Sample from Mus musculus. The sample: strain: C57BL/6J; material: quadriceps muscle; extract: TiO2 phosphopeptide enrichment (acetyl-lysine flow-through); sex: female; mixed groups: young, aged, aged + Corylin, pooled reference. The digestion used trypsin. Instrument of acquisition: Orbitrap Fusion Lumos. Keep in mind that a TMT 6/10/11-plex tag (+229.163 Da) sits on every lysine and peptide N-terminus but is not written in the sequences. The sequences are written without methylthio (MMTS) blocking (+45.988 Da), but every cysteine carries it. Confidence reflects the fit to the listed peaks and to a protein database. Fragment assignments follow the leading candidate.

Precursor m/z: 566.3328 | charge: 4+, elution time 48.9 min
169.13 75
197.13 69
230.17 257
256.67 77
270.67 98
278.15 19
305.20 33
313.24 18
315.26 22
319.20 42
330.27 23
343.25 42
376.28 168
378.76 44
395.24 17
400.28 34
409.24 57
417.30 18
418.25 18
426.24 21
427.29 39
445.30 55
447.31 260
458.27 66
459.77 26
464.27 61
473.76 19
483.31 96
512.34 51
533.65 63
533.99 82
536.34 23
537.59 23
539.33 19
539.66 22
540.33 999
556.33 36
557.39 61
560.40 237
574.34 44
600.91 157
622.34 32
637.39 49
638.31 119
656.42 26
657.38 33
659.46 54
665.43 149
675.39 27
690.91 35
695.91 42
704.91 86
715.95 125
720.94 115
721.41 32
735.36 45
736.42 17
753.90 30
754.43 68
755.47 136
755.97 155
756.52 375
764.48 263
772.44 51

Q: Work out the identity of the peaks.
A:
y(1) +K: 376.28
y(2) +A: 447.31
y(3) +I: 560.40
y(4) +V: 659.46
y(5) +P: 756.52
y(5)++: 378.76
y(6)++ +K: 557.39
y(7)++ +S: 600.91
y(8)++ +E: 665.43
y(9)++ +T: 715.95
y(10)++ +P: 764.48
b(1) +I: 343.25
b(2) +G: 400.28
b(4) +T(+79.97)G: 638.31
b(5) +P: 735.36
b(10)++: 753.90
y(8)-H2O++: 656.42
y(10)-H2O++: 755.47
b(3)-H3PO4: 483.31
b(4)-H3PO4: 540.33
b(5)-H3PO4: 637.39
b(10)-H3PO4++: 704.91
a(1): 315.26
int. PV-CO: 169.13
int. PV: 197.13
int. SK-CO: 417.30
int. SK-H2O: 427.29
int. SK: 445.30
int. ESK-H2O: 556.33
int. ESK: 574.34
int. TESK: 675.39
int. PTESK: 772.44
cleaved tag: 230.17
y(10)-H2O++ 13C: 755.97

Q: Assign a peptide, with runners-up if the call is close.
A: IGT(+79.97)GPPTESKPVIAK (confidence 0.99)